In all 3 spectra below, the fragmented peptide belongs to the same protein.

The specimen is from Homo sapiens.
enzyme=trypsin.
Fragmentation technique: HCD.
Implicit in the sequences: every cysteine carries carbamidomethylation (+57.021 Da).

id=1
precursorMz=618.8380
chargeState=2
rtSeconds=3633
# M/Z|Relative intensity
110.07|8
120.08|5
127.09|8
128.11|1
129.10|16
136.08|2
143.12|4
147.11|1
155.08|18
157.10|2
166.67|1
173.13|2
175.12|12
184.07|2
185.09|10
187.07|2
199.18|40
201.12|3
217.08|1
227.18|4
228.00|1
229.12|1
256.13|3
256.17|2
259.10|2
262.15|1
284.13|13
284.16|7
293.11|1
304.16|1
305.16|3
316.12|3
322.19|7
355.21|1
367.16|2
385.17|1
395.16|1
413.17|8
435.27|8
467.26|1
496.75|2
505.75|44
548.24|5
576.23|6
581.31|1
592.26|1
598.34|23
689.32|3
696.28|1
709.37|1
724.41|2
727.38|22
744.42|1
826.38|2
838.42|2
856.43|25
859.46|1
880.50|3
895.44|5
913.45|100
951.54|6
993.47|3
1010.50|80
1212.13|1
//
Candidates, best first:
1. LIPGQ(+0.98)EYIFR, probability 99%
What each peak is: imm F (120.08), int PG-CO (127.09), imm Y (136.08), int PG (155.08), y1 (175.12), int GQ(+0.98) (187.07), a2 (199.18), b2 (227.18), int Q(+0.98)E (259.10), int PGQ(+0.98) (284.13), int EY (293.11), y2-NH3 (305.16), int GQ(+0.98)E (316.12), y2 (322.19), int PGQ(+0.98)E (413.17), y3 (435.27), y8-H2O^2 (496.75), y8^2 (505.75), int PGQ(+0.98)EY (576.23), y4-NH3 (581.31), y4 (598.34), int PGQ(+0.98)EYI (689.32), y5-H2O (709.37), y5 (727.38), y6-H2O (838.42), y6 (856.43), y7-H2O (895.44), y7 (913.45), y8-NH3 (993.47), y8 (1010.50)

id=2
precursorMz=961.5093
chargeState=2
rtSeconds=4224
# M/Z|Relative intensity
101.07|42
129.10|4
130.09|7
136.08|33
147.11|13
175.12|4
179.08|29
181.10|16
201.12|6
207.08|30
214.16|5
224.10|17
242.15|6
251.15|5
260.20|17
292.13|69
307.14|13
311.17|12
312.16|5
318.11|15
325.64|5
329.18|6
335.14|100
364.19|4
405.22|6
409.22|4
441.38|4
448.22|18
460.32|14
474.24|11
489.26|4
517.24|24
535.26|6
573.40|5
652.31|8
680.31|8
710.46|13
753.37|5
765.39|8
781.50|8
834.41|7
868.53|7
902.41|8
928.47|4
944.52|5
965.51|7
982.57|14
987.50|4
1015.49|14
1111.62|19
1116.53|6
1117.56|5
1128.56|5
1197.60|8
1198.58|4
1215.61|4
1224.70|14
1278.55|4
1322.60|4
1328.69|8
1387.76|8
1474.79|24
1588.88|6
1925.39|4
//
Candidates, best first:
1. (+43.01)-YQISYLENSAHLTVLK, probability 99%
What each peak is: imm Q (101.07), y1-H2O (129.10), y1-NH3 (130.09), imm Y (136.08), y1 (147.11), a1 (179.08), int IS (201.12), b1 (207.08), int QI-CO (214.16), int QI (242.15), int HL (251.15), y2 (260.20), a2 (307.14), int QIS-H2O (311.17), b2-NH3 (318.11), int QIS (329.18), b2 (335.14), int SAHL (409.22), b3 (448.22), y4 (460.32), b4-H2O (517.24), b4 (535.26), y5 (573.40), b5-H2O (680.31), y6 (710.46), y7 (781.50), y8 (868.53), y9 (982.57), y10 (1111.62), y11 (1224.70), y12 (1387.76), y13 (1474.79)

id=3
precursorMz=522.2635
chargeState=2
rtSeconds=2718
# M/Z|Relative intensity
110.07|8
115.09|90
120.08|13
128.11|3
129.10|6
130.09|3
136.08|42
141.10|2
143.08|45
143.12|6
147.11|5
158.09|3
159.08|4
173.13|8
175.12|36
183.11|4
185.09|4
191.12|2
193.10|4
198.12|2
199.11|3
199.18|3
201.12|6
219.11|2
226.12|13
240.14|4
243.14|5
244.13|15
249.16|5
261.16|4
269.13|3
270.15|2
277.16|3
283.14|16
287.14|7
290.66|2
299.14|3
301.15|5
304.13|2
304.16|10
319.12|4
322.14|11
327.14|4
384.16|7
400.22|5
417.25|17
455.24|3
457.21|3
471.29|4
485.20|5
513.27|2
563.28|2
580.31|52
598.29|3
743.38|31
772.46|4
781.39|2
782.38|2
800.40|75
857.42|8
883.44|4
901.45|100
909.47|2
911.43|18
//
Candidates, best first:
1. (+43.01)-VTGYYIER, probability 99%
What each peak is: a1 (115.09), imm Y (136.08), b1 (143.08), y1-NH3 (158.09), int TG (159.08), y1 (175.12), b2-H2O (226.12), int IE (243.14), b2 (244.13), int YI-CO (249.16), int YI (277.16), b3-H2O (283.14), y2-NH3 (287.14), y4^2 (290.66), int YY-CO (299.14), b3 (301.15), int TGY-H2O (304.13), y2 (304.16), int TGY (322.14), int YY (327.14), int GYY (384.16), y3-NH3 (400.22), y3 (417.25), int TGYY (485.20), y4-NH3 (563.28), y4 (580.31), y5 (743.38), y6-H2O (782.38), y6 (800.40), y7-H2O (883.44), y7 (901.45)

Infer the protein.
Titin (TTN, Q8WZ42).